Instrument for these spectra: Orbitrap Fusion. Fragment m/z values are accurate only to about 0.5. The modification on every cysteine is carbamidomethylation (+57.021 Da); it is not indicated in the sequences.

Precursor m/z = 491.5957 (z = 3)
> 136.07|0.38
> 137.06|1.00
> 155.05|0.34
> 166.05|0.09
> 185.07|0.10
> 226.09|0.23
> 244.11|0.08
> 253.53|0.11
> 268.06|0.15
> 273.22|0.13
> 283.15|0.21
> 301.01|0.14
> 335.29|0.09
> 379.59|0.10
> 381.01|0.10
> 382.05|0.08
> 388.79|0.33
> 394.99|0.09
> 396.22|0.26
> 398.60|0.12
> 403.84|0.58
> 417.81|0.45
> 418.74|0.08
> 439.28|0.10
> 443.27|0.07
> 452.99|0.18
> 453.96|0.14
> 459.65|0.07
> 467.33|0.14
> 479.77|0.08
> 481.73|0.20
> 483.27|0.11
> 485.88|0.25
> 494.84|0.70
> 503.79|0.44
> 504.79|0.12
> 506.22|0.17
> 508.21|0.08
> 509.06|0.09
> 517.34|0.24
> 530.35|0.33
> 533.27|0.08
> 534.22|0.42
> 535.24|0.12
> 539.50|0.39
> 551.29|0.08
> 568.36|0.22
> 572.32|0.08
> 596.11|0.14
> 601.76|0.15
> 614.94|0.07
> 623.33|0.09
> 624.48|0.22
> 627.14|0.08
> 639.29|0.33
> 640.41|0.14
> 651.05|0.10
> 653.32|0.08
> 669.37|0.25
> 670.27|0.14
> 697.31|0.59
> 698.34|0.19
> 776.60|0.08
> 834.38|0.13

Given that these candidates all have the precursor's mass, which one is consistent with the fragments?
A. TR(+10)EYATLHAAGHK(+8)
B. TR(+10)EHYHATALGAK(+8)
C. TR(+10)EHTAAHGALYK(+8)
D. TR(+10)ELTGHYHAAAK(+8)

Option B, TR(+10)EHYHATALGAK(+8).

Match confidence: almost certain, 99%
Assignments:
mz,ion
155.05,y1
226.09,y2
283.15,y3
396.22,y4
467.33,y5
568.36,y6
639.29,y7
388.79,y8²⁺
534.22,b4
697.31,b5
834.38,b6
417.81,b6²⁺
503.79,b8²⁺
539.50,b9²⁺
624.48,b11²⁺
137.06,y1-H2O
551.29,y6-NH3
494.84,b8-H2O²⁺
506.22,a4
268.06,b2 or b4²⁺
485.88,precursor-H2O³⁺
136.07,imm(Y)
535.24,b4 isotope
640.41,y7 isotope
698.34,b5 isotope